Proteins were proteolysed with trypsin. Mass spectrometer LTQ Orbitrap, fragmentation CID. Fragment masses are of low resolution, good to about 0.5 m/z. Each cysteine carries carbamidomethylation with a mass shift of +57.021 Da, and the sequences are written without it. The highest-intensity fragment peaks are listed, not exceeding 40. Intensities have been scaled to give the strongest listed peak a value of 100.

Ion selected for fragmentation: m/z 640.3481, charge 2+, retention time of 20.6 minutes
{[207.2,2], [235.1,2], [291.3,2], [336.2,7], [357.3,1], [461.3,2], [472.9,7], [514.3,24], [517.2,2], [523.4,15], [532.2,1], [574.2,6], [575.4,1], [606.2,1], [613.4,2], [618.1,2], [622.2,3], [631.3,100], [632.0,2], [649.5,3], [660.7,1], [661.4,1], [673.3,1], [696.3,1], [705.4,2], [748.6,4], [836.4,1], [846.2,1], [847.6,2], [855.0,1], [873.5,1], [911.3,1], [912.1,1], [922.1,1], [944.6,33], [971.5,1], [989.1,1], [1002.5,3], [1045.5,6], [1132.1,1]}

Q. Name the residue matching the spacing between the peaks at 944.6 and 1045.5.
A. The distance between the peaks is 100.9, which fits the residue mass of threonine (T), 101.0.

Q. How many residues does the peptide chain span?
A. Its length is 13 residues.

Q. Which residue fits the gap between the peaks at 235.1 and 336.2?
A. Taking the difference yields 101.1, in agreement with threonine (T), residue mass 101.0.

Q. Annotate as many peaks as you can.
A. 649.5 -> y7; 748.6 -> y8 +V; 944.6 -> y10 +PV; 472.9 -> y10 2+; 1045.5 -> y11 +T; 523.4 -> y11 2+; 235.1 -> b2 +YA; 336.2 -> b3 +T; 514.3 -> b5-H2O; 613.4 -> b6-H2O; 207.2 -> a2

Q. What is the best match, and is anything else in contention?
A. YATPVVSTGLGSK
Assignment confidence: firm, 99%